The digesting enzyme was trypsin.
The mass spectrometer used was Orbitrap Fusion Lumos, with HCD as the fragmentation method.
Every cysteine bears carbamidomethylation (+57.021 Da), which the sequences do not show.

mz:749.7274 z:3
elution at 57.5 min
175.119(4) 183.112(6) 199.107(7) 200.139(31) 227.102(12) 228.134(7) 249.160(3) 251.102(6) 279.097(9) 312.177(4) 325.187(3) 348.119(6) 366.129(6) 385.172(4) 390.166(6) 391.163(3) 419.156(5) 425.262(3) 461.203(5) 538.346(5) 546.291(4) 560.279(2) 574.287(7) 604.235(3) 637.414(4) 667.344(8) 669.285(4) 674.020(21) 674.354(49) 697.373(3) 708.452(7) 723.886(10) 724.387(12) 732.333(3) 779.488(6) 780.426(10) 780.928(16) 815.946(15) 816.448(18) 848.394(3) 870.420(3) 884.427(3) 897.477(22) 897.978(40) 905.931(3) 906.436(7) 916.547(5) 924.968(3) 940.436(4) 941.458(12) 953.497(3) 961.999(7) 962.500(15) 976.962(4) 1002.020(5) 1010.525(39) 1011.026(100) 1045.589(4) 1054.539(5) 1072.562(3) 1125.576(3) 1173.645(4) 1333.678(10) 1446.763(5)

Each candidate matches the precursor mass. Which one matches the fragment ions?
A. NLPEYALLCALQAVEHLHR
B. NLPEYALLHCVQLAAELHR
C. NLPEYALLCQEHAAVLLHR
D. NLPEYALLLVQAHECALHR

C
Matched b and y ions per candidate: 15 for A, 14 for B, 21 for C and 14 for D.

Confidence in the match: confident, 99%
Fragment annotation: 175.119 y1+ | 312.177 y2+ | 425.262 y3+ | 538.346 y4+ | 637.414 y5+ | 708.452 y6+ | 779.488 y7+ | 916.547 y8+ | 1045.589 y9+ | 1173.645 y10+ | 1333.678 y11+ | 667.344 y11++ | 1446.763 y12+ | 723.886 y12++ | 780.426 y13++ | 815.946 y14++ | 897.477 y15++ | 961.999 y16++ | 1010.525 y17++ | 674.020 y17+++ | 228.134 b2+ | 325.187 b3+ | 1002.020 y17-NH3++ | 200.139 a2+ | 390.166 int(PEY) | 461.203 int(PEYA) | 574.287 int(PEYAL) | 674.354 y17+++ isotope | 724.387 y12++ isotope | 780.928 y13++ isotope | 816.448 y14++ isotope | 897.978 y15++ isotope | 962.500 y16++ isotope